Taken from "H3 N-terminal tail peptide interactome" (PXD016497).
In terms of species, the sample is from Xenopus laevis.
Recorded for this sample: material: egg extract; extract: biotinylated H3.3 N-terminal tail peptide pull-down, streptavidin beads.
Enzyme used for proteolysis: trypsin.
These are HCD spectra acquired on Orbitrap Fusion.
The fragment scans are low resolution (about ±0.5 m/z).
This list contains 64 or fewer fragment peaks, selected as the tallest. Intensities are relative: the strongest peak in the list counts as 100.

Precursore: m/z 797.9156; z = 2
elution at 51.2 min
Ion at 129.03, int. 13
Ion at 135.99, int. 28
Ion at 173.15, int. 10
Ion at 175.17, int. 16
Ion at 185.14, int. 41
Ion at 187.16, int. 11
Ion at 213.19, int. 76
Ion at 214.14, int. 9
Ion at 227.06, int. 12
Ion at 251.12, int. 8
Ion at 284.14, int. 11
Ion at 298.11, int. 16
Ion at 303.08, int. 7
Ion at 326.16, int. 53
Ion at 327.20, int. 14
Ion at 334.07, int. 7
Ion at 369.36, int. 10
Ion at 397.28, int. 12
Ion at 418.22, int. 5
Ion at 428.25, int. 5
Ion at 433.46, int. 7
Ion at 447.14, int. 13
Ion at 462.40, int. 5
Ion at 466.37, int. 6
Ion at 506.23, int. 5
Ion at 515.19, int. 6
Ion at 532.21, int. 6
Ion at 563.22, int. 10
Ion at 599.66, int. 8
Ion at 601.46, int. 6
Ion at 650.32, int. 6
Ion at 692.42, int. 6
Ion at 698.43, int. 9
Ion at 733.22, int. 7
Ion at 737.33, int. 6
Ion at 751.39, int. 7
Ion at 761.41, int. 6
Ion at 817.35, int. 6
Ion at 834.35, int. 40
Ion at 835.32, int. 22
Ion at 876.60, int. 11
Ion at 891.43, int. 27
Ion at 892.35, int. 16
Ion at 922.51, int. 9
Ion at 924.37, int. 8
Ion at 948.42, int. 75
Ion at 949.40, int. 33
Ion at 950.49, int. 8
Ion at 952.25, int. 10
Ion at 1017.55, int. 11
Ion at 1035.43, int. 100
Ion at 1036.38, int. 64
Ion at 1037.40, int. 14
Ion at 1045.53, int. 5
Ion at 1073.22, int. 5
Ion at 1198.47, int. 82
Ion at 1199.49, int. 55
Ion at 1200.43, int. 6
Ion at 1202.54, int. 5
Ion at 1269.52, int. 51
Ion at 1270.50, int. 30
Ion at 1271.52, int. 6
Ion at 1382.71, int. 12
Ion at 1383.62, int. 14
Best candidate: VLLAYSGGPSSSAMVR
Estimated confidence: 0.99
PTMs: none; Molecular formula: C69H115N19O22S; Bond coverage: 11 of 15; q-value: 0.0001
Fragment matches:
  135.99 immonium Y
  175.17 y1
  185.14 a2
  213.19 b2
  298.11 a3
  326.16 b3
  397.28 b4
  532.21 a5
  563.22 y5
  599.66 y12 2+
  650.32 y6
  737.33 y7
  761.41 b8
  817.35 y8-NH3
  834.35 y8
  835.32 y8 iso1
  891.43 y9
  892.35 y9 iso1
  948.42 y10
  949.40 y10 iso1
  1035.43 y11
  1036.38 y11 iso1
  1198.47 y12
  1199.49 y12 iso1
  1269.52 y13
  1270.50 y13 iso1
  1382.71 y14